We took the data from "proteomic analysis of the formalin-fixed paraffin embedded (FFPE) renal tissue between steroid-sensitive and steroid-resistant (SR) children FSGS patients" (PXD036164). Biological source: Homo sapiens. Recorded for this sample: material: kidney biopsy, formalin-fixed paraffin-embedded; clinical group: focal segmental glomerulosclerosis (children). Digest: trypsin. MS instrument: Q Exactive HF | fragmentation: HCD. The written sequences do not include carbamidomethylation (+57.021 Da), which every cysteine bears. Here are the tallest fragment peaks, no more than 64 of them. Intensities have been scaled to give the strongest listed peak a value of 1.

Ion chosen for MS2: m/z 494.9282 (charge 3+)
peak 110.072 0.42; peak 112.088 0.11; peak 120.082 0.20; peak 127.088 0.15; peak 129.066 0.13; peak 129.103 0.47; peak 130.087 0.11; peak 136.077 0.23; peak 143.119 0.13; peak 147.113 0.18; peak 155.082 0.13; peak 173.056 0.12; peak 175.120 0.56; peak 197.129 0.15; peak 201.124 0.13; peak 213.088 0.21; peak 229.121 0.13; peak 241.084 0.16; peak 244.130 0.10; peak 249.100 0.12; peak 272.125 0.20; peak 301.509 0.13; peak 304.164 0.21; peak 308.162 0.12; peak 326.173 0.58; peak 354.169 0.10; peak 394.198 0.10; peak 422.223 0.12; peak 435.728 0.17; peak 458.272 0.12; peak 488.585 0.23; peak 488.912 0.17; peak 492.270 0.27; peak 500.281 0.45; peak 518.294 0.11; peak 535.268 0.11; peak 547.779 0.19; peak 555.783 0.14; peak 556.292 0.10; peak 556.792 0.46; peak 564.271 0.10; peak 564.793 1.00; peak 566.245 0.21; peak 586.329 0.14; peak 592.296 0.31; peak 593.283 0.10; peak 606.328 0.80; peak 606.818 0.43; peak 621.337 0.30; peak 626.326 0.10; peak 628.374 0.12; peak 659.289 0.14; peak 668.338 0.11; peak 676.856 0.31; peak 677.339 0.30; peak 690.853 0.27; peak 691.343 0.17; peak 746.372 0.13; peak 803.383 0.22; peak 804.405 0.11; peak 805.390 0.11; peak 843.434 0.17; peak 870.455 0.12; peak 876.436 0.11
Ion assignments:
* 175.12 = y1
* 304.16 = y2
* 870.46 = y7
* 435.73 = y7++
* 492.27 = y8++
* 556.79 = y9++
* 606.33 = y10++
* 173.06 = b2
* 272.13 = b3
* 547.78 = y9-H2O++
* 244.13 = a3
* 110.07 = H immonium
* 112.09 = R-NH3 immonium
Match: DGVVEITGK[Methyl]HEER
Probability: 65%
Next best: DGVVEITGKHE[Methyl]ER - 20%
Protein match: Heat shock protein beta-1 (HSPB1, P04792); Species: Homo sapiens